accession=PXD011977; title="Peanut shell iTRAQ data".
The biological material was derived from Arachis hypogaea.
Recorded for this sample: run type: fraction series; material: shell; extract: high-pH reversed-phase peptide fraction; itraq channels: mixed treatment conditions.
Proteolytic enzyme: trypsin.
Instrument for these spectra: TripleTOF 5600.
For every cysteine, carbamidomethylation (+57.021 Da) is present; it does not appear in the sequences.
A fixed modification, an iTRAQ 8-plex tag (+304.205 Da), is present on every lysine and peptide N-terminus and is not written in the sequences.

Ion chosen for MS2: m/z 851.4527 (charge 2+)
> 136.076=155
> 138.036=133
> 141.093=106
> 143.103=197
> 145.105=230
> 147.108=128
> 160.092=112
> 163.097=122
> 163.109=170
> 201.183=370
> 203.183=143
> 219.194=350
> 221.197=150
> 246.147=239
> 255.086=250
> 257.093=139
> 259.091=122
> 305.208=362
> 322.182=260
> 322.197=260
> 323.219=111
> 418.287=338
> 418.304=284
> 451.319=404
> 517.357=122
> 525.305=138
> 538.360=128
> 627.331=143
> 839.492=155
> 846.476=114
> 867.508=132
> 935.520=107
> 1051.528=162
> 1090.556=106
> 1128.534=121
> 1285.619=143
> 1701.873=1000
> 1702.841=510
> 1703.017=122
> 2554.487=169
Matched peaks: 136.08: immonium Y; 322.18: y2; 418.30: b1; 1128.53: y10
Proposed sequence: IGVVYSGMGPDFR
Posterior probability: 0.30
Alternatives: nothing close